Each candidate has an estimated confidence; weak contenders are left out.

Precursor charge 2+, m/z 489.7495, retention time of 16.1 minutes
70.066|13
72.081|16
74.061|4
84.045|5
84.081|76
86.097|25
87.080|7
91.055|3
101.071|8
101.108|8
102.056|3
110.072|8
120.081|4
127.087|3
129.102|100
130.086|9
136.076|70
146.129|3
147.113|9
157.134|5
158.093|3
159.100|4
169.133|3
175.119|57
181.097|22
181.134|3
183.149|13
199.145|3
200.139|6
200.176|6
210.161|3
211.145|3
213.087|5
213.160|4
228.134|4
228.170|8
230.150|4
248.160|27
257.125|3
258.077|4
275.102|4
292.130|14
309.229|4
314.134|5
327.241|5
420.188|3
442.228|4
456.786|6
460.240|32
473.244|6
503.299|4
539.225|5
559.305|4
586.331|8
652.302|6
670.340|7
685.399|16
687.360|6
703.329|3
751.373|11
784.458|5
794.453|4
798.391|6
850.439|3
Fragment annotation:
147.113 → y1 +K
248.160 → y2 +T
460.240 → y4 +PD
559.305 → y5 +V
687.360 → y6 +Q
292.130 → b2 +YQ
420.188 → b3 +Q
129.102 → y1-H2O
130.086 → y1-NH3
230.150 → y2-H2O
442.228 → y4-H2O
670.340 → y6-NH3
798.391 → y7-NH3
275.102 → b2-NH3
314.134 → PDT internal
70.066 → immonium P
72.081 → immonium V
74.061 → immonium T
84.045 → immonium Q-NH3
84.081 → immonium K-NH3
101.071 → immonium Q
101.108 → immonium K
136.076 → immonium Y
Best candidate: YQQVPDTK - almost certain
Molecular formula: C43H67N11O15
Theoretical neutral mass: 977.4818 Da
Error: +2.7 ppm
Intensity explained: 59%
Cleavages seen: 5 of 7
From protein: Phosphoserine aminotransferase (serC, B0MCE5)
Protein's organism: Anaerostipes caccae
Observed mass: 977.484 Da
Order not shown by the fragments: Y1-Q2, P5-D6

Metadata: Organisms in this study: Anaerostipes caccae and Pseudoramibacter alactolyticus. Recorded for this sample: material: cells; time: mid-exponential phase. The peptides result from digestion with trypsin. For these measurements the instrument was Q Exactive and fragmentation was done by HCD.